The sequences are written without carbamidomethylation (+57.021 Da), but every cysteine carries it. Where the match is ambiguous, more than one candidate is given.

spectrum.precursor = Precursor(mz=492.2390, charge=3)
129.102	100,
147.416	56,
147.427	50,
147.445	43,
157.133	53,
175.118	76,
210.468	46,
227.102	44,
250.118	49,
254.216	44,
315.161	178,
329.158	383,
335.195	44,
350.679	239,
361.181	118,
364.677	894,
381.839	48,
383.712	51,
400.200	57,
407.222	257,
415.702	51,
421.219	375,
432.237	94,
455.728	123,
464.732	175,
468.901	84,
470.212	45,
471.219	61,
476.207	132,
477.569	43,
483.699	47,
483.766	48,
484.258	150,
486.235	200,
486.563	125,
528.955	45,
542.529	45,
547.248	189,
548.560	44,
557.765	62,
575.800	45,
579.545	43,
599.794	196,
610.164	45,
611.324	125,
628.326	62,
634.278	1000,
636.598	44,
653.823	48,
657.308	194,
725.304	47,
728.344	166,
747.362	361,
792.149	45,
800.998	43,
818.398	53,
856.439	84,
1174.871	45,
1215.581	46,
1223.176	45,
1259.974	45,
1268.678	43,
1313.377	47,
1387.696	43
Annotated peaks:
175.118	y1
361.181	y3
476.207	y4
547.248	y5
634.278	y6
747.362	y7
818.398	y8
657.308	b5
329.158	b5^2+
728.344	b6
364.677	b6^2+
421.219	b7^2+
464.732	b8^2+
557.765	b10^2+
455.728	b8-H2O^2+
486.235	precursor-H2O^3+
486.563	precursor-NH3^3+
Hits:
* AERYHAISADGER (prob. 99%)
Modified residues: none; Theoretical neutral mass: 1473.6961 Da; Precursor error: -0.6 ppm; Share of listed intensity explained: 59%; Measured neutral mass: 1473.695 Da

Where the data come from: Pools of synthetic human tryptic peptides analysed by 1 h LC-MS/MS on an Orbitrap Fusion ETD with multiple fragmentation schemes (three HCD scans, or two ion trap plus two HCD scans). Experimental condition: run type: standard. Ion dissociation was performed by HCD. These are synthetic peptides, not a digest.